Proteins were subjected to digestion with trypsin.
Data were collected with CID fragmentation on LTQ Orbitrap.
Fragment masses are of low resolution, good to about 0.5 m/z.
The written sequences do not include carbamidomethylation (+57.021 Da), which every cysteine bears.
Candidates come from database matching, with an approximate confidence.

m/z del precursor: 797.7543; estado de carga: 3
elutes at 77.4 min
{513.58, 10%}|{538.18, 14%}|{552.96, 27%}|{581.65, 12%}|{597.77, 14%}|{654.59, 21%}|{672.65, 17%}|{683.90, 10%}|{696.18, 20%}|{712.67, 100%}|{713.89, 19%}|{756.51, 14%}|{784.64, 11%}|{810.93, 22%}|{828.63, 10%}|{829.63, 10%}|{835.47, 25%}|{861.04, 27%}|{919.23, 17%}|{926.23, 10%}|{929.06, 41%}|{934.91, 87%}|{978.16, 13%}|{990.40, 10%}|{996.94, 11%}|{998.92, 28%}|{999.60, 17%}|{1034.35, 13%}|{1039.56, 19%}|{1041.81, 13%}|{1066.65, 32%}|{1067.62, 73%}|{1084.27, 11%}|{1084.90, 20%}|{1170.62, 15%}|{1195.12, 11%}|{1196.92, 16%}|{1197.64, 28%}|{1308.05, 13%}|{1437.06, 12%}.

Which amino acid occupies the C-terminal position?
Lysine [K].

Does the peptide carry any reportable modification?
No reportable modification.

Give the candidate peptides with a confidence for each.
SGIHEFIGNEIKTNDVVLFMK
ID confidence: 0.99

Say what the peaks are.
- y4, 538.18
- b15+++, 552.96
- y10++, 597.77
- y11++ or b12-H2O++, 654.59
- a7, 756.51
- b7, 784.64
- b15++, 828.63
- y15++, 861.04
- y16++, 934.91
- y17++, 998.92
- y9, 1066.65
- y18++, 1067.62
- b11, 1197.64

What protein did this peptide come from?
Glutaredoxin (grxD, A0A2L1CZ73, Rhizobium leguminosarum), residues 2 to 22.